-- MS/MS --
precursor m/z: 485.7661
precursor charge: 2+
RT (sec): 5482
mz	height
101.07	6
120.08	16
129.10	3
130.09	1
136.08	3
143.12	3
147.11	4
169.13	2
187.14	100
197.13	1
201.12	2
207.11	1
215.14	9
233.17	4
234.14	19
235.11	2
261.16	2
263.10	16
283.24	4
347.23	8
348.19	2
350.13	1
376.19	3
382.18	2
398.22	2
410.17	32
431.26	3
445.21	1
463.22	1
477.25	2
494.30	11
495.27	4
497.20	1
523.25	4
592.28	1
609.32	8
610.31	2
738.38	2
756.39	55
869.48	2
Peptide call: TIFDFLSK [99%]
Chemical formula: C47H71N9O13
Calculated monoisotopic mass: 969.5171 Da
Share of listed intensity explained: 89%
Backbone bonds with an ion: 7 of 7
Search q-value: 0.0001
Order not shown by the fragments: none
Peak annotations: y1+ = 147.11; y2+ = 234.14; y3+ = 347.23; y4+ = 494.30; y5+ = 609.32; y6+ = 756.39; y7+ = 869.48; b2+ = 215.14; y1-H2O+ = 129.10; y1-NH3+ = 130.09; y6-H2O+ = 738.38; b2-H2O+ = 197.13; a2+ = 187.14; p-NH3++ = 477.25; internal-LS = 201.12; internal-IF-CO = 233.17; internal-FD-CO = 235.11; internal-IF = 261.16; internal-FD = 263.10; internal-FLS = 348.19; internal-IFD = 376.19; internal-FDF = 410.17; internal-DFLS = 463.22; internal-IFDF = 523.25; immonium F = 120.08

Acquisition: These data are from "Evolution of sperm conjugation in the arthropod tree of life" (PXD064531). Recorded for this sample: organism: Cuerna striata; material: spermatostyles (pooled from several males); extract: SDS-PAGE gel slice, in-gel tryptic digest; fraction: gel slice 2. Digestion was done with trypsin. Acquired on Orbitrap Fusion Lumos.